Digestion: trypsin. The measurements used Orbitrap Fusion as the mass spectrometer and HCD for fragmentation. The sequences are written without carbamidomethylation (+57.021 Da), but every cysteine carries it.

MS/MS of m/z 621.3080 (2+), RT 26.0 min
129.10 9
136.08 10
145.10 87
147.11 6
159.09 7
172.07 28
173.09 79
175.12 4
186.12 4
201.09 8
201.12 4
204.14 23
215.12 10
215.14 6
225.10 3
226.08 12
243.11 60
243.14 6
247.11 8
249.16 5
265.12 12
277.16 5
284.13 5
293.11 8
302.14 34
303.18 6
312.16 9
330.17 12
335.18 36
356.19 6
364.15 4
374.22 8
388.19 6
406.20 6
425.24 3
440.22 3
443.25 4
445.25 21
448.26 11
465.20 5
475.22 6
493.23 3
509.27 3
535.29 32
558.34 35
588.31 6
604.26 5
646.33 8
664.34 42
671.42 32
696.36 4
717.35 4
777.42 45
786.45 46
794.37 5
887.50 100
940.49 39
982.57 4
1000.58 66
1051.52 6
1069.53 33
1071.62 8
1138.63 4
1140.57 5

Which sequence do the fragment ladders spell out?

Neutral precursor mass: 1240.601 Da, from m/z 621.3080 at charge 2+.

y series, read from the C-terminus, beginning at water plus a proton (19.018):
y1 147.11: +128.09 = K
y2 204.14: +57.03 = G
y3 335.18: +131.04 = M
y4 448.26: +113.08 = L/I
y5 535.29: +87.03 = S
y6 664.34: +129.05 = E
y7 777.42: +113.08 = L/I
y8 940.49: +163.07 = Y
y9 1069.53: +129.04 = E
y10 1140.57: +71.04 = A
Gap between the last y ion and the whole peptide (MH+): 101.04 = T

b ions read from the N-terminal end; the starting point is a proton (1.007):
b2 173.09: +172.08 = a gap, perhaps A + T
b3 302.14: +129.05 = E
b4 465.20: +163.06 = Y
b? 794.37: +329.17 = a gap of unknown composition

We match the spectrum to TAEYLESIMGK, calculated mass 1240.601 Da. The mass differences alone cannot distinguish L from I.

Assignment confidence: 0.99
Peak identities:
y1 147.11
y2 204.14
y3 335.18
y4 448.26
y5 535.29
y6 664.34
y7 777.42
y8 940.49
y9 1069.53
y10 1140.57
b2 173.09
b3 302.14
b4 465.20
b7 794.37
y1-H2O 129.10
y2-H2O 186.12
y6-H2O 646.33
y9-H2O 1051.52
b3-H2O 284.13
a2 145.10
internal AE 201.09
internal SI 201.12
internal LE-CO 215.14
internal LE 243.14
internal YL-CO 249.16
internal EY-CO 265.12
internal YL 277.16
internal EY 293.11
internal LES-H2O 312.16
internal LES 330.17
internal AEY 364.15
internal EYL-H2O 388.19
internal EYL 406.20
internal LESI 443.25
internal YLES 493.23
imm(Y) 136.08
Another precursor seems to contribute: NGALTDIIAAGAR (2+), giving b2 172.07, y1 175.12, b3 243.11, y3 303.18, b4 356.19, y4 374.22, y5 445.25, y6 558.34, y7 671.42, y8 786.45, y9 887.50, y10 1000.58, y11 1071.62